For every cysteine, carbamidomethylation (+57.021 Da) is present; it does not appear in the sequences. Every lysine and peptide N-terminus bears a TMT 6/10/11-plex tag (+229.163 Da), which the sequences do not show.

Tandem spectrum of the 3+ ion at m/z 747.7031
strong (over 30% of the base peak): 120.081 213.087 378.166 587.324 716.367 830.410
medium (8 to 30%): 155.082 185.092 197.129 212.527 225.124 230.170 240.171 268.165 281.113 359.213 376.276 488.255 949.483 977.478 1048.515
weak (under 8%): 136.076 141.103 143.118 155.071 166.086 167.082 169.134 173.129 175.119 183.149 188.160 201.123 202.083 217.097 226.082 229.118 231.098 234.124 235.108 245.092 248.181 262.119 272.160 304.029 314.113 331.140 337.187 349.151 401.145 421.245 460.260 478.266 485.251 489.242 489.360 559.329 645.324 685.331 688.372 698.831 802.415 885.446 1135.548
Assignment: EEVENFASNFSLPGLPDF [99%]
Modifications: only the fixed ones
Monoisotopic mass: 2240.0840 Da
Precursor mass error: +1.5 ppm
Intensity explained: 77%
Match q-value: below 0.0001
From protein: Serine hydroxymethyltransferase, cytosolic (Shmt1, P50431)
Labelled peaks:
120.08 immonium F
155.08 internal PG
166.09 y1
173.13 internal SL-CO
185.09 internal PD-CO
201.12 internal SL
202.08 internal SN
213.09 internal PD
217.10 internal FS-H2O
229.12 internal EV
230.17 intact tag
234.12 internal NF-CO
235.11 internal FS
262.12 internal NF
268.17 internal LPG
281.11 y2
331.14 internal SNF-H2O
349.15 internal SNF
359.21 b1
378.17 y3
460.26 a2
488.26 b2
559.33 a3
587.32 b3
645.32 y6
688.37 a4
716.37 b4
802.42 a5
830.41 b5
949.48 a6
977.48 b6
1048.52 b7
1135.55 b8

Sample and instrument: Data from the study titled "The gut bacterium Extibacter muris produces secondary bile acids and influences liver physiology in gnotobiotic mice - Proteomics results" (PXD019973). Sample: Mus musculus. Sample conditions: material: liver. The protease used was trypsin. MS/MS acquired on Q Exactive HF.